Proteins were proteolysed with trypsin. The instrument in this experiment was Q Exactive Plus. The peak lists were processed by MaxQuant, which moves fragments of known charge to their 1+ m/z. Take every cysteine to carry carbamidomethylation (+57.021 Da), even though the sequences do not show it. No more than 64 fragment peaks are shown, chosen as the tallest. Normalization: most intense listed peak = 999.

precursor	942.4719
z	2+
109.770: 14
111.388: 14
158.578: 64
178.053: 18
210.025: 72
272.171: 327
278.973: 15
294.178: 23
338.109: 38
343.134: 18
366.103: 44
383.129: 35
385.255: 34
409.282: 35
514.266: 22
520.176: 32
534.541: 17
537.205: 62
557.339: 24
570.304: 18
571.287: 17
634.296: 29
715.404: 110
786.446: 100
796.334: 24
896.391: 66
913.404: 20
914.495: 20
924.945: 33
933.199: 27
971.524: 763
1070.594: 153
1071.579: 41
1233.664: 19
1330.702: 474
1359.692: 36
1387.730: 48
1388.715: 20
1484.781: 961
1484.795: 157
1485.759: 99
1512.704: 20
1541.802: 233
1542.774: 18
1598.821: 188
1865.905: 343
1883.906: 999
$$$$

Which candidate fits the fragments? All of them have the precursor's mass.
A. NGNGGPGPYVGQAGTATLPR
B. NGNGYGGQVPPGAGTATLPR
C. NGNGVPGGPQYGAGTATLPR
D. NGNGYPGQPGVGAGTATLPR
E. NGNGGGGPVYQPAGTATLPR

Option A.

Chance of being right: 99%
Peak annotations: 1484.781 -> y15, 971.524 -> y10, 1330.702 -> y13, 272.171 -> y2, 1541.802 -> y16, 1598.821 -> y17, 1070.594 -> y11, 715.404 -> y7, 786.446 -> y8, 896.391 -> b10-NH3, 537.205 -> b7-NH3, 1387.730 -> y14, 383.129 -> b5-NH3, 385.255 -> y3, 796.334 -> b9-H2O, 557.339 -> y5, 514.266 -> int. PGPYV, 913.404 -> b10, 914.495 -> y9, 1233.664 -> y12, 343.134 -> b4, 571.287 -> int. PGPYVG